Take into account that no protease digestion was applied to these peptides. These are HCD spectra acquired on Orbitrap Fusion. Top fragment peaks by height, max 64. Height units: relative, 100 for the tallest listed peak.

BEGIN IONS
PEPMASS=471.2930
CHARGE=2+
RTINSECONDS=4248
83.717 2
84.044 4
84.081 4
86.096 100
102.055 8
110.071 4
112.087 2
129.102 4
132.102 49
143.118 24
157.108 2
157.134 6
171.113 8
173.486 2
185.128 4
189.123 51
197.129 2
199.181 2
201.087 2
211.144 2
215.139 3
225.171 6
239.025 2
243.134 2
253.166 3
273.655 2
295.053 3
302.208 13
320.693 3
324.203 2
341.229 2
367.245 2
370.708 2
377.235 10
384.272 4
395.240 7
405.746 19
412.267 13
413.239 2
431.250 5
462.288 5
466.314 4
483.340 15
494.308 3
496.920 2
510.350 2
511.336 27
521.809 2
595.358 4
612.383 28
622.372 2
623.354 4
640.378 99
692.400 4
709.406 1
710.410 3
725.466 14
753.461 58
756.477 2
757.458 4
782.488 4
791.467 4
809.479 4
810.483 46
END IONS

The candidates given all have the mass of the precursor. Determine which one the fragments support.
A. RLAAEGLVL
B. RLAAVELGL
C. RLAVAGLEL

B fits best.

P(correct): 99%
Ion assignments: [(132.102, "y1"), (189.123, "y2"), (302.208, "y3"), (431.250, "y4"), (341.229, "b3"), (412.267, "b4"), (511.336, "b5"), (640.378, "b6"), (320.693, "b6²⁺"), (753.461, "b7"), (377.235, "b7²⁺"), (810.483, "b8"), (405.746, "b8²⁺"), (171.113, "y2-H2O"), (413.239, "y4-H2O"), (253.166, "b2-NH3"), (324.203, "b3-NH3"), (395.240, "b4-NH3"), (494.308, "b5-NH3"), (622.372, "b6-H2O"), (623.354, "b6-NH3"), (384.272, "a4"), (483.340, "a5"), (612.383, "a6"), (725.466, "a7"), (782.488, "a8"), (462.288, "parent-H2O²⁺"), (157.134, "internal-LA-CO"), (185.128, "internal-LA"), (215.139, "internal-EL-CO"), (243.134, "internal-EL"), (84.044, "imm E-H2O"), (86.096, "imm L/I"), (102.055, "imm E"), (112.087, "imm R-NH3")]